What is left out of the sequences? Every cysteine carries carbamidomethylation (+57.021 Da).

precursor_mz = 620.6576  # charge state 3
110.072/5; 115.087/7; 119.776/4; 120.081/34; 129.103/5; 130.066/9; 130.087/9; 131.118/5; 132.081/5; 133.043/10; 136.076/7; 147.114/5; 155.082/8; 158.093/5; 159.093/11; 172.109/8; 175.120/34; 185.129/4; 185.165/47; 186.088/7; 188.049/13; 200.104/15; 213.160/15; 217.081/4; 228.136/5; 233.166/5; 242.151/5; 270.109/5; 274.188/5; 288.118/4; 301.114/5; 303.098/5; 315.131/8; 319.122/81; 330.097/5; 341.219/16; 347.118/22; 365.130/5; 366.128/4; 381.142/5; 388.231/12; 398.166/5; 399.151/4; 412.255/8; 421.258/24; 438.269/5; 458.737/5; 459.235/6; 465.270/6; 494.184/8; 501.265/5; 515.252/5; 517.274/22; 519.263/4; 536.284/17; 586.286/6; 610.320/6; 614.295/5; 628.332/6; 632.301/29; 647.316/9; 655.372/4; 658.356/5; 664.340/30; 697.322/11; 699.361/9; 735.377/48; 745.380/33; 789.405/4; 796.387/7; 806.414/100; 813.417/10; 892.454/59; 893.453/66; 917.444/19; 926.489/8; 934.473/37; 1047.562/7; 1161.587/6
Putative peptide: LVQASEANLQAAQDFVR (very strong, 99%)
Chemical formula: C80H130N24O27
Error: -1.5 ppm
Bond coverage: 14 of 16
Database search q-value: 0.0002
Precursor neutral mass: 1858.951 Da
Specificity: one end was not made by the enzyme
Order taken from the database: L1-V2, S5-E6
Marked peaks:
120.081 imm. F
158.093 y1-NH3
172.109 QA-CO internal
175.120 y1
185.165 a2
186.088 AN internal
200.104 QA internal
213.160 b2
217.081 SE internal
228.136 VQ internal
242.151 LQ internal
270.109 ASE-H2O internal
274.188 y2
288.118 ASE internal
315.131 EAN internal
341.219 b3
412.255 b4
421.258 y3
458.737 y8-H2O^2
459.235 y8-NH3^2
519.263 y4-NH3
536.284 y4
610.320 b6-H2O
628.332 b6
647.316 y5-NH3
664.340 y5
699.361 b7
735.377 y6
796.387 b8-NH3
806.414 y7
813.417 b8
917.444 y8-NH3
926.489 b9
934.473 y8
1047.562 y9
1161.587 y10

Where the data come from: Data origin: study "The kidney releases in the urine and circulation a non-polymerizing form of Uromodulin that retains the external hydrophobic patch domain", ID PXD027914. The sample analysed here came from Homo sapiens. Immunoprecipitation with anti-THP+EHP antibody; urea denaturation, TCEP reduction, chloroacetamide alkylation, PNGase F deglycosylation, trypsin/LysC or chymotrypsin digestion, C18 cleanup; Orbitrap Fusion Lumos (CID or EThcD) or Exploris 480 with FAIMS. The sample: material: urine; method: Orbitrap Exploris 480, FAIMS 3 compensation voltages, 180 min gradient. Digest: trypsin. Fragmentation by HCD.